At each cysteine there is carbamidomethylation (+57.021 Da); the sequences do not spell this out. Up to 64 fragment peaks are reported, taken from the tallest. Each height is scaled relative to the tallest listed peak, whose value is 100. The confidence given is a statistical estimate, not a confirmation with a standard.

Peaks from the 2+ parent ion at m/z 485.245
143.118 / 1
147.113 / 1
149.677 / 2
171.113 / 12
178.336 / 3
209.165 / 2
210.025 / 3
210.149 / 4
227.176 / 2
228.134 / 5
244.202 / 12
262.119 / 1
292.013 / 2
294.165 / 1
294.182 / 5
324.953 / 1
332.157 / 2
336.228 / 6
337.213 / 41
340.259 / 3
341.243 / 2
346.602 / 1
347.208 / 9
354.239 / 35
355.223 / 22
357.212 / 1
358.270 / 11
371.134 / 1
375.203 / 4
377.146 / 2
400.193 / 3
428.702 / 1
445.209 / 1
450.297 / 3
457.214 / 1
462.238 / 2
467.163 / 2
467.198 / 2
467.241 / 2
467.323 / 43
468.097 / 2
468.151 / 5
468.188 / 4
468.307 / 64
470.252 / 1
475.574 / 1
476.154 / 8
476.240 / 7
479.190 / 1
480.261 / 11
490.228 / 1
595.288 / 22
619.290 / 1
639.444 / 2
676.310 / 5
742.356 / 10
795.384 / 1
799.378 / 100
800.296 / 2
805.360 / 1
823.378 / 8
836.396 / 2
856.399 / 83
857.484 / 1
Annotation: 147.113 y_1, 294.182 y_2, 480.261 y_3, 595.288 y_4, 742.356 y_5, 799.378 y_6, 400.193 y_6^2, 856.399 y_7, 428.702 y_7^2, 171.113 b_2, 228.134 b_3, 375.203 b_4, 490.228 b_5, 676.310 b_6, 823.378 b_7, 805.360 b_7-H2O, 143.118 a_2, 347.208 a_4, 462.238 a_5, 795.384 a_7, 476.240 p-H2O^2, 262.119 internal GGF, 377.146 internal GGFD
Possible identities:
1. LGGFDWFK - 99%
PTMs: none | Calculated mass: 968.4756 Da | Explained intensity: 49% | Taxon: Staphylococcus aureus | Order taken from the database: none

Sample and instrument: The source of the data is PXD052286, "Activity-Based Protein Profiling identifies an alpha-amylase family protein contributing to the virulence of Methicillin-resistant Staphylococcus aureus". The biological material was derived from Staphylococcus aureus. Recorded for this sample: strain: USA300 JE2; material: cells; medium: tryptic soy agar with 100 mM MgCl2; time: 24 h growth; extract: streptavidin enrichment of probe-labelled proteins. The protease used was trypsin. Spectra from LTQ Orbitrap, fragmentation method CID.